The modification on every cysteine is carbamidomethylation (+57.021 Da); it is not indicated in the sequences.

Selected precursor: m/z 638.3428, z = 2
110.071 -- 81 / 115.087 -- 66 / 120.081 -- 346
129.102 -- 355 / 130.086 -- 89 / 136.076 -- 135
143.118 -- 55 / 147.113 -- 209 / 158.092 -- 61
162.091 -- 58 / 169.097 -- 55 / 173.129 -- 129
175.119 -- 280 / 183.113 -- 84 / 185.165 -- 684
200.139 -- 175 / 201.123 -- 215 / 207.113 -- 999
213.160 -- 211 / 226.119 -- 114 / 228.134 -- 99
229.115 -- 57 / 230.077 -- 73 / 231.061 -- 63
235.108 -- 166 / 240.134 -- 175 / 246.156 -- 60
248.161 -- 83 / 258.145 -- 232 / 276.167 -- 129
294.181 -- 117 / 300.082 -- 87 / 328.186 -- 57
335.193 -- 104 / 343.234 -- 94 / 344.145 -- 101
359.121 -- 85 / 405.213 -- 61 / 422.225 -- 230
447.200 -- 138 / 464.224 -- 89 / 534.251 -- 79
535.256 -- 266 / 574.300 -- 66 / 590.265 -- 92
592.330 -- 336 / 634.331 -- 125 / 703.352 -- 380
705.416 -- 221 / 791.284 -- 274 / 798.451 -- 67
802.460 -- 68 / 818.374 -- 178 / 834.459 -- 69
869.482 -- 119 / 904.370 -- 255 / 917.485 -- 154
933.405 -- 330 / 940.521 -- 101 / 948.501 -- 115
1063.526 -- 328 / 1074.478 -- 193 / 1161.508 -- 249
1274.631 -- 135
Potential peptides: {"VLDNELGLSSTK": "99%"}
Formula: C54H94N14O21
Explained intensity: 33%
Backbone bonds with an ion: 9 of 11
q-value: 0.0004
Stretches of unproven order: V1-L2, G7-L8
Peak labels: 129.102 is y1-H2O | 130.086 is y1-NH3 | 147.113 is y1 | 185.165 is a2 | 213.160 is b2 | 240.134 is internal-GLS-H2O | 248.161 is y2 | 258.145 is internal-GLS | 328.186 is b3 | 335.193 is y3 | 359.121 is internal-DNE | 422.225 is y4 | 592.330 is y6 | 705.416 is y7 | 834.459 is y8 | 948.501 is y9 | 1063.526 is y10

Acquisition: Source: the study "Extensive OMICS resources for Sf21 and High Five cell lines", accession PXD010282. The study covers Spodoptera frugiperda and Trichoplusia ni. Recorded for this sample: strain: Sf21; material: cells; extract: tryptic peptides, high pH reversed-phase prefractionated; method: MaxQuant Andromeda peak list, HCD FTMS. Proteins were proteolysed with trypsin. Note that fragments of known charge are reported as if singly charged.